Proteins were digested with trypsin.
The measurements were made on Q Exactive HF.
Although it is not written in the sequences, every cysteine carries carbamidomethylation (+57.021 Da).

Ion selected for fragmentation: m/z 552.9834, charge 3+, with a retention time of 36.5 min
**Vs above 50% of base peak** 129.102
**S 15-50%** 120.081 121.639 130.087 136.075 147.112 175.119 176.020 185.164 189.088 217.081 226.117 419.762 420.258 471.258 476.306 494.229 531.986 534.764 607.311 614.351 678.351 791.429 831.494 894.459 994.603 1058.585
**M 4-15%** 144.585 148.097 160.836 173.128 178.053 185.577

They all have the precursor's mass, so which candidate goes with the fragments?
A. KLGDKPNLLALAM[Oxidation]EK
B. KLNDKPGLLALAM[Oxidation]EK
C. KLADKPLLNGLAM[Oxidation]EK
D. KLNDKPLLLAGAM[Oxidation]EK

Result: B, KLNDKPGLLALAM[Oxidation]EK.

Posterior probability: 99%
Fragment matches:
mz,ion
129.10,y1-H2O
130.09,y1-NH3
147.11,y1
471.26,b4
494.23,y4
607.31,y5
614.35,y6-CH4SO
678.35,y6
791.43,y7
1058.59,y10